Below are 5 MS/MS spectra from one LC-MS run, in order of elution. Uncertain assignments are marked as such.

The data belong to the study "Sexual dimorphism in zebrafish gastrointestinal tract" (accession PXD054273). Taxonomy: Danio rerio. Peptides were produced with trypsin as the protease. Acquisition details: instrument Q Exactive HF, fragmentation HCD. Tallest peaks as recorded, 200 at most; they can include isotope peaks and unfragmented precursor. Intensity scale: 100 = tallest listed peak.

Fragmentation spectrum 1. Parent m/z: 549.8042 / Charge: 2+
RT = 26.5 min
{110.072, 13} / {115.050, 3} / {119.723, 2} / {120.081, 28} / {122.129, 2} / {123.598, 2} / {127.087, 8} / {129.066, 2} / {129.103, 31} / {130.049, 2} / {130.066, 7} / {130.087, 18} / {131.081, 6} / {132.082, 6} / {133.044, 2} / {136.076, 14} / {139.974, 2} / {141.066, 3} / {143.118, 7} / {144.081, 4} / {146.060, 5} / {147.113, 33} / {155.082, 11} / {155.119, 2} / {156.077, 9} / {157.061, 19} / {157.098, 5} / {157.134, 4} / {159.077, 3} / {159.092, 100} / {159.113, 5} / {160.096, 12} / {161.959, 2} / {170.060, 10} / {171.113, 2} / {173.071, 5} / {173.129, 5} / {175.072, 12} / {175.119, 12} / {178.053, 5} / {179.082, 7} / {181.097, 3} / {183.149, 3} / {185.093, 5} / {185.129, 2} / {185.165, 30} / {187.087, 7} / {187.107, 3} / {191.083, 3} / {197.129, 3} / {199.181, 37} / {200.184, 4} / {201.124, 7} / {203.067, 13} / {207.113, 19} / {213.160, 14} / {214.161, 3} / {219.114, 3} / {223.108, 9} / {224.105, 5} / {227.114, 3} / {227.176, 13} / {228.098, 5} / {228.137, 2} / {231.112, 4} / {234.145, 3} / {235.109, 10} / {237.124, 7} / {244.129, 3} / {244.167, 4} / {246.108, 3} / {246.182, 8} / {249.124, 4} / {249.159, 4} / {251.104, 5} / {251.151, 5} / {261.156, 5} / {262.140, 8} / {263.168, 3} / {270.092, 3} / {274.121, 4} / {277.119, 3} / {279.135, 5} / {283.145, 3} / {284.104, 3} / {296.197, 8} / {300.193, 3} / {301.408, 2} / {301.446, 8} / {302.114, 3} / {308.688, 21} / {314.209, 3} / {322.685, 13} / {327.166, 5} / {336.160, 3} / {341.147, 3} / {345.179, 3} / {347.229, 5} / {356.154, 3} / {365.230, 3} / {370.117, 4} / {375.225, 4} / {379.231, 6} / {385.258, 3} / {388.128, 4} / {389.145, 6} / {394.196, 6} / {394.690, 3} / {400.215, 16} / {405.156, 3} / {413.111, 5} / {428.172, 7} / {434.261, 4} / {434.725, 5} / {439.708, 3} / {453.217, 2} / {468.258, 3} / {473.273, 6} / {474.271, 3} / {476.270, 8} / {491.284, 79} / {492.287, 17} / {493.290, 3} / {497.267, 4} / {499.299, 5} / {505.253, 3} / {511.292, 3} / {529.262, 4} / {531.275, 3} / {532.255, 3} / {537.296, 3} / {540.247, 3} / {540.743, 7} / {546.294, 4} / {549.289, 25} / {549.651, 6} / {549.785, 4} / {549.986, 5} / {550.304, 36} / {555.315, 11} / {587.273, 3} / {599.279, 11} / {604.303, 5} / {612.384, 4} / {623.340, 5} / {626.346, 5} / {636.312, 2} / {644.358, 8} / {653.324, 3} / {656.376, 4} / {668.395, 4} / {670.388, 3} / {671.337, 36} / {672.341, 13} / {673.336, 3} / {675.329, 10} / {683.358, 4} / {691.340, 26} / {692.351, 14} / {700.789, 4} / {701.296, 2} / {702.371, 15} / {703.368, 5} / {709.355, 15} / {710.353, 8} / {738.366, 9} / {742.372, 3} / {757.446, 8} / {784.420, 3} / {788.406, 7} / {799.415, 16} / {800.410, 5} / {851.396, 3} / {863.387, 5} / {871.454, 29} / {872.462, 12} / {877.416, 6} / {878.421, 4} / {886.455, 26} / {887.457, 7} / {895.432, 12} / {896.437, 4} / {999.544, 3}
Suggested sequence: VLSPPETLDK
ID confidence: 99%
Next best: none
Mass error: -2.7 ppm; Intensity explained: 17%; Bonds covered: 8 of 9; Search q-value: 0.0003; Termini: one end was not made by the enzyme
Assignments: 147.11 -> y1+, 129.10 -> y1-H2O+, 185.17 -> a2+, 886.46 -> y8+, 130.09 -> y1-NH3+, 400.22 -> y7++, 799.42 -> y7+, 702.37 -> y6+, 213.16 -> b2+, 476.27 -> y4+, 262.14 -> y2+, 887.46 -> y8+ 13C, 379.23 -> b4-H2O+, 434.73 -> y8-H2O++, 623.34 -> b6+, 703.37 -> y6+ 13C, 375.23 -> y3+, 300.19 -> b3+, 244.13 -> y2-H2O+, 999.54 -> y9+, 214.16 -> b2+ 13C

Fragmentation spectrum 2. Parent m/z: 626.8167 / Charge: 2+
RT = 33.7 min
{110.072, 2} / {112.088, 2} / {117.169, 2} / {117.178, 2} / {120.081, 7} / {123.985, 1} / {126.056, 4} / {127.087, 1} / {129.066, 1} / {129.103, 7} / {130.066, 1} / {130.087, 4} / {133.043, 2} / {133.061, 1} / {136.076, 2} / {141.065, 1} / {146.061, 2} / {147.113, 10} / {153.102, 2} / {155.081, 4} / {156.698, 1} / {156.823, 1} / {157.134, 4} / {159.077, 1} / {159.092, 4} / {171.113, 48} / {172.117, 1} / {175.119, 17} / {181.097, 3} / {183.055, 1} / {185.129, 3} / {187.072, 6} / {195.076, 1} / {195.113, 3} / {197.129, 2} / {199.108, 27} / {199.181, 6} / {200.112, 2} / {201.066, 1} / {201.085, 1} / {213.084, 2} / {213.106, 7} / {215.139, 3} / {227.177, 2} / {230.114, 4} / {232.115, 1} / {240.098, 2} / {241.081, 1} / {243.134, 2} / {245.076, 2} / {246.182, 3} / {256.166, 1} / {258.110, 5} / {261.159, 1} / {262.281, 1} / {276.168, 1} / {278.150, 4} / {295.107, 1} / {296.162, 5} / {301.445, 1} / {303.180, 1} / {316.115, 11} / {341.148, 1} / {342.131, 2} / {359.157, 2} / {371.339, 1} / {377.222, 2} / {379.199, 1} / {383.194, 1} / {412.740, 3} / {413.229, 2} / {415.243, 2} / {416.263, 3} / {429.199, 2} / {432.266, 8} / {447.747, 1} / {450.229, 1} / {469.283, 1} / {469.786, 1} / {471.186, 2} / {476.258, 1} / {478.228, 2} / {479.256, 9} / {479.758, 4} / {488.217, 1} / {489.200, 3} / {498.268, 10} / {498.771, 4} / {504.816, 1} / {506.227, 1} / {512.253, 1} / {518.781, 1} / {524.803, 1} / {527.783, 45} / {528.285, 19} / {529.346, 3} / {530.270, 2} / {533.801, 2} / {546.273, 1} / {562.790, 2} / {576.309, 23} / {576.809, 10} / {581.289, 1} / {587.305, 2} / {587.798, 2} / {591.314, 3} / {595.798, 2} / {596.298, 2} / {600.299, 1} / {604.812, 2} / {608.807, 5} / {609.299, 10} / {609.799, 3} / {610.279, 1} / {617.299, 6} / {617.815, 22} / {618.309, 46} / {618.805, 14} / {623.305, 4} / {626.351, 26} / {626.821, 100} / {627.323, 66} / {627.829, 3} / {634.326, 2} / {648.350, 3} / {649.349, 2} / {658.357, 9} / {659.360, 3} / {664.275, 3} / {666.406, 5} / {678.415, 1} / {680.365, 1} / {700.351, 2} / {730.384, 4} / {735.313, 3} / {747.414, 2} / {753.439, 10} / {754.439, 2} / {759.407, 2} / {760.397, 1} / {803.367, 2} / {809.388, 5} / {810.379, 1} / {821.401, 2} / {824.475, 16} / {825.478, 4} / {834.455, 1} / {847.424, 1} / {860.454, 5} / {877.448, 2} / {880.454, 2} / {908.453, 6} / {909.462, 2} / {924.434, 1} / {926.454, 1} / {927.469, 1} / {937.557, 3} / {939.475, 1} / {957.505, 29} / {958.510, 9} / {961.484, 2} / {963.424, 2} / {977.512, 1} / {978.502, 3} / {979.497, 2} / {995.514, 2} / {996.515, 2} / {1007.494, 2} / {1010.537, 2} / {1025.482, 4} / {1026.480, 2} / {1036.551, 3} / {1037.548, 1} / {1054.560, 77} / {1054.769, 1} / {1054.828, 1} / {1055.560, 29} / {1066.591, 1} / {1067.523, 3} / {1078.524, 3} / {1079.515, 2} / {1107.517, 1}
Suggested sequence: QETFLSDTRR
ID confidence: 85%
Next best: another sequence or form (prob. 15%)
Mass error: -1.5 ppm; Intensity explained: 34%; Bonds covered: 7 of 9; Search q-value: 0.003; Termini: one end was not made by the enzyme
Assignments: 626.82 -> prec++, 627.32 -> prec++ 13C, 618.31 -> prec-NH3++, 617.82 -> prec-H2O++, 175.12 -> y1+, 618.81 -> prec-NH3++ 13C, 498.27 -> y8++, 432.27 -> y3+, 120.08 -> F immonium, 617.30 -> y5-NH3+, 258.11 -> b2+, 730.38 -> y6-NH3+, 498.77 -> y8++ 13C, 230.11 -> a2+, 489.20 -> b4-NH3+, 978.50 -> y8-NH3+, 1078.52 -> b9+, 627.83 -> prec++ 13C2, 634.33 -> y5+, 240.10 -> b2-H2O+, 342.13 -> b3-NH3+, 877.45 -> y7-NH3+, 112.09 -> R-NH3 immonium, 562.79 -> y9++, 979.50 -> y8-NH3+ 13C, 359.16 -> b3+, 803.37 -> b7-H2O+, 747.41 -> y6+, 478.23 -> a4+, 530.27 -> y4-NH3+, 415.24 -> y3-NH3+, 977.51 -> y8-H2O+, 488.22 -> b4-H2O+, 506.23 -> b4+, 241.08 -> b2-NH3+, 341.15 -> b3-H2O+, 447.75 -> y7++

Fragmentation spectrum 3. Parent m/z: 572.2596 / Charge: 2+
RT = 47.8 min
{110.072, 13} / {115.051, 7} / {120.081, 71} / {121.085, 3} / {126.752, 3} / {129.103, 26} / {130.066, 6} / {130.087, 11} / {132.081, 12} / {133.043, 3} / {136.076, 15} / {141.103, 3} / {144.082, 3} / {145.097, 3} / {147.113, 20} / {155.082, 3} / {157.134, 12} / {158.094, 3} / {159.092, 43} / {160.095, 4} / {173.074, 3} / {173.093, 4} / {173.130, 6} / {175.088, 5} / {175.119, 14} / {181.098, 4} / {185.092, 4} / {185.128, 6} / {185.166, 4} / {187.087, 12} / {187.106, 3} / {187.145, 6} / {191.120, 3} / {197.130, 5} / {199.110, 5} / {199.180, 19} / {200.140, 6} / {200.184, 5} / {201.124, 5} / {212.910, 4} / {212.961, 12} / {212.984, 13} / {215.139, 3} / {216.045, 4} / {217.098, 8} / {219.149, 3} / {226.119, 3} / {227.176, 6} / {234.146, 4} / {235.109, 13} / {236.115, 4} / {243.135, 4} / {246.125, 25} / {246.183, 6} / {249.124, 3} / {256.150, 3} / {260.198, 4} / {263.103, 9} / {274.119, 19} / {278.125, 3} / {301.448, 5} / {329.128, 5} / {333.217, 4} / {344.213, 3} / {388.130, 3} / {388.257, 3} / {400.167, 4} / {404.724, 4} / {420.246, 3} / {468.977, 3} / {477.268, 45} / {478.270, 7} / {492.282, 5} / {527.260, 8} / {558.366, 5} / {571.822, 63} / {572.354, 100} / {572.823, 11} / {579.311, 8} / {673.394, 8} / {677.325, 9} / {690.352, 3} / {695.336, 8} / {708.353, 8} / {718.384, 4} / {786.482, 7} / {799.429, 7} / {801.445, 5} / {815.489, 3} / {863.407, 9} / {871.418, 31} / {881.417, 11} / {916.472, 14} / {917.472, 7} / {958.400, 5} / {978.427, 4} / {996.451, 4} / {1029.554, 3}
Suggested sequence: FDWW(+31.99)GSSVK
ID confidence: 90%
Next best: none
Mass error: +1.2 ppm; Intensity explained: 32%; Bonds covered: 8 of 8; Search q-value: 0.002
Assignments: 120.08 -> F immonium, 477.27 -> y5+, 159.09 -> W immonium, 129.10 -> y1-H2O+, 147.11 -> y1+, 235.11 -> a2+, 130.09 -> y1-NH3+, 881.42 -> y7+, 863.41 -> y7-H2O+, 263.10 -> b2+, 677.33 -> y6-H2O+, 695.34 -> y6+, 478.27 -> y5+ 13C, 246.18 -> y2+, 996.45 -> y8+, 160.10 -> W immonium 13C, 978.43 -> y8-H2O+, 236.12 -> a2+ 13C, 333.22 -> y3+, 121.09 -> F immonium 13C, 420.25 -> y4+

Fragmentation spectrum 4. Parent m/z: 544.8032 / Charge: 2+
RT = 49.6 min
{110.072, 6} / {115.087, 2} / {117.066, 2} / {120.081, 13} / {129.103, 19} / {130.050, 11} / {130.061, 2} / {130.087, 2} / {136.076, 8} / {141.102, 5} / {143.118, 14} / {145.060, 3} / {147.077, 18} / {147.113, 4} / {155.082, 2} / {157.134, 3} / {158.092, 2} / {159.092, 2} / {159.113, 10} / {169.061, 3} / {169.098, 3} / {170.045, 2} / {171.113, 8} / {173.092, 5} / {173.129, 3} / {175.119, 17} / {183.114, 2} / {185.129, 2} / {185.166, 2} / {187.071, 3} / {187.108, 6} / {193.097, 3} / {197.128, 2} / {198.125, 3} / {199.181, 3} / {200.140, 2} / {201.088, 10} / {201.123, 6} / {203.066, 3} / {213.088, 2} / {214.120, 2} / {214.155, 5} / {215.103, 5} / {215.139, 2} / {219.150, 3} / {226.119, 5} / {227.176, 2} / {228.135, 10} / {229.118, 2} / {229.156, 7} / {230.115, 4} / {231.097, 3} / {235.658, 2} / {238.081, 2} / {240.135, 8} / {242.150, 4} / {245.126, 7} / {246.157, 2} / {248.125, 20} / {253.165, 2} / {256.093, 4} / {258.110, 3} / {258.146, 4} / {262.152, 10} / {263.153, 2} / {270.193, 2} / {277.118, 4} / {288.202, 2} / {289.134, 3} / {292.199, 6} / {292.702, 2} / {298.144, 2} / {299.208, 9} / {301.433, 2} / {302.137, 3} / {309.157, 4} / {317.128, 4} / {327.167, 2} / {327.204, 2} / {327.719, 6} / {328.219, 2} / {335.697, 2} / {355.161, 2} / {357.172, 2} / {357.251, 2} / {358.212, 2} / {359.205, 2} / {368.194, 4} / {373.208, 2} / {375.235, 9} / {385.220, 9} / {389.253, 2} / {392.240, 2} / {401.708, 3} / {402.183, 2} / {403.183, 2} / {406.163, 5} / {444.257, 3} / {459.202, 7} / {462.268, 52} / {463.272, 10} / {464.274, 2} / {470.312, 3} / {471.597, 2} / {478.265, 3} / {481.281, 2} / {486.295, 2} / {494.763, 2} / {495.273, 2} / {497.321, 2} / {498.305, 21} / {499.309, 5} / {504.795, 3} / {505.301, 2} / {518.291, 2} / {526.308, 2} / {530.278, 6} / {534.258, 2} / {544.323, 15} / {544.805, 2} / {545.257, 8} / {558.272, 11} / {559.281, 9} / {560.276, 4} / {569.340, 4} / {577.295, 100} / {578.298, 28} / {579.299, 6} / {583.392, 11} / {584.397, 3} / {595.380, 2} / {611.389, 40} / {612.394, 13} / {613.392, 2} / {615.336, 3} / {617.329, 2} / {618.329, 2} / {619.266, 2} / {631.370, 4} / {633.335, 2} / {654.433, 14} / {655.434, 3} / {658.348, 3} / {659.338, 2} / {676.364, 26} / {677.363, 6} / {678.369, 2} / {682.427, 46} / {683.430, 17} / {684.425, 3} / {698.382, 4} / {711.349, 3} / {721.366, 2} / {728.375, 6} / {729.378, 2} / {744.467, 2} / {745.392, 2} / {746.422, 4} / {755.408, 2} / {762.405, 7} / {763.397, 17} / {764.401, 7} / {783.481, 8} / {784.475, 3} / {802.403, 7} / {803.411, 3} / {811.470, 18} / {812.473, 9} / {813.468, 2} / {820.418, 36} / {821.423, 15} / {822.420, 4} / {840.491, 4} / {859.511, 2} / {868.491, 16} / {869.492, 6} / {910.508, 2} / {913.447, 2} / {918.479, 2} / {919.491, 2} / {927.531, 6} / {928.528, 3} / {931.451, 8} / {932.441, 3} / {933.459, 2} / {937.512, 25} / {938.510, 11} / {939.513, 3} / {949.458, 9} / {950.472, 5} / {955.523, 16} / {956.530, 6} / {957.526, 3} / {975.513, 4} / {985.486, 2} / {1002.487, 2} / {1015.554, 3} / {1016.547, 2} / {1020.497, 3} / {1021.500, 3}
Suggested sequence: LGGVFEEKPL
ID confidence: 65%
Next best: another sequence or form (prob. 35%)
Assignments: 143.12 -> a2+, 120.08 -> F immonium, 228.14 -> b3+, 299.21 -> a4+, 171.11 -> b2+, 762.41 -> y6+, 229.16 -> y2+, 975.51 -> y9+, 615.34 -> y5+, 327.20 -> b4+, 486.30 -> y4+, 200.14 -> a3+, 357.25 -> y3+, 544.81 -> prec++

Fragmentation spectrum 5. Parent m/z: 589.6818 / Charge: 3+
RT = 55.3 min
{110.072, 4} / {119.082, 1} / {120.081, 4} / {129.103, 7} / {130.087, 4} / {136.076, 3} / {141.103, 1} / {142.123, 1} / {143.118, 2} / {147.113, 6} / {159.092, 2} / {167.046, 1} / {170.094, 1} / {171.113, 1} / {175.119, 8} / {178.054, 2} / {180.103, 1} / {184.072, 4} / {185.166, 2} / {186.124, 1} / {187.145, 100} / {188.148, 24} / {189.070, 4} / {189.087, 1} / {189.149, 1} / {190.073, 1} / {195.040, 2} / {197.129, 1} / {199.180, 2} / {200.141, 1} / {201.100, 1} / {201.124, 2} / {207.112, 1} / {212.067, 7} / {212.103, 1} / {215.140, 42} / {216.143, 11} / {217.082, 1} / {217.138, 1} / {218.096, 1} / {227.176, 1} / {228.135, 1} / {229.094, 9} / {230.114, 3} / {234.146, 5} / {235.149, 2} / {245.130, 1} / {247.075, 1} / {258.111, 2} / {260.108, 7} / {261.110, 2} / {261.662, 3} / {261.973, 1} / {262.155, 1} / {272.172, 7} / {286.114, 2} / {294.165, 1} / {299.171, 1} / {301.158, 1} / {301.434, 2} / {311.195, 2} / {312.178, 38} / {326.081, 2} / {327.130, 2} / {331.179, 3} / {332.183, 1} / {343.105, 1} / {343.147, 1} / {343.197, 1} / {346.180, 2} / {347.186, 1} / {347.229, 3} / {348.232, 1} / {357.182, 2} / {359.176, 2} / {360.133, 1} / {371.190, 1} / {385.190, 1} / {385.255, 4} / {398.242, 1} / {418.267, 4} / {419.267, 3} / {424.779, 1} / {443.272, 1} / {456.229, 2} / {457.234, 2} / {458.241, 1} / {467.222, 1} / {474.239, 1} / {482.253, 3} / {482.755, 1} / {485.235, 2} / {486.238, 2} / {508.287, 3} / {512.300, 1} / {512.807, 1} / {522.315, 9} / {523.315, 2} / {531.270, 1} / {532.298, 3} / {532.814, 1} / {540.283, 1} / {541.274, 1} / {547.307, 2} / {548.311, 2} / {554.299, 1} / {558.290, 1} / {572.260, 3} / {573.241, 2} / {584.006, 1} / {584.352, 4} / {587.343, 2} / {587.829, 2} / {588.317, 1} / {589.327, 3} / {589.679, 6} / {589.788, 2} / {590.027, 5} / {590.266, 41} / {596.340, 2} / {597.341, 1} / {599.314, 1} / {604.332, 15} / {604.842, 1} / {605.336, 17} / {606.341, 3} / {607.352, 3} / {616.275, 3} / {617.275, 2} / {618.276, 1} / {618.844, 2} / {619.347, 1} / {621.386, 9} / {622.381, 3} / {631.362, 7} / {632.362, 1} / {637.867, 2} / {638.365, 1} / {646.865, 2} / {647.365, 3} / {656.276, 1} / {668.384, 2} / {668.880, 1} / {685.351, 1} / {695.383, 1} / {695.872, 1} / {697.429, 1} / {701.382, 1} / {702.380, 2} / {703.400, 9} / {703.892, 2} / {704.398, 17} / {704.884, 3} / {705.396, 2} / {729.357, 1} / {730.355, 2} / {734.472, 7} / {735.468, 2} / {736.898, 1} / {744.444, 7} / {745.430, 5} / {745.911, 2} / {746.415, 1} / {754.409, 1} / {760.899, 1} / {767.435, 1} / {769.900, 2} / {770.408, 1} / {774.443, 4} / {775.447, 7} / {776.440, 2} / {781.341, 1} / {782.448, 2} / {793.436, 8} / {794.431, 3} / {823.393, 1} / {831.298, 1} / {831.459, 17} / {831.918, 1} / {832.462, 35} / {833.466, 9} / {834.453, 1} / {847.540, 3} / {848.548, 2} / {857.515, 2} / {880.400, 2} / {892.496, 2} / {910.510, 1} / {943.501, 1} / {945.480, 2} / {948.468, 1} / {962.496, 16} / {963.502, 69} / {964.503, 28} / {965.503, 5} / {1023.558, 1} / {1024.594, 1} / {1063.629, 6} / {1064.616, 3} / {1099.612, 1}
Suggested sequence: RVFEVILQNHVATLK
ID confidence: 65%
Next best: another sequence or form (prob. 35%)
Assignments: 129.10 -> y1-H2O+, 744.44 -> b6+, 631.36 -> b5+, 147.11 -> y1+, 589.68 -> prec+++, 745.43 -> b13-H2O++, 110.07 -> H immonium, 120.08 -> F immonium, 130.09 -> y1-NH3+, 532.30 -> b4+, 703.89 -> b12++, 857.52 -> b7+, 668.38 -> b11++, 618.84 -> b10++, 745.91 -> b13-NH3++, 782.45 -> y7+, 892.50 -> y8-H2O+, 619.35 -> b10++ 13C, 584.01 -> prec-NH3+++, 1099.61 -> b9+, 754.41 -> b13++, 695.38 -> b12-NH3++, 632.36 -> b5+ 13C, 512.30 -> y9++, 668.88 -> b11++ 13C, 910.51 -> y8+, 746.42 -> b13-NH3++ 13C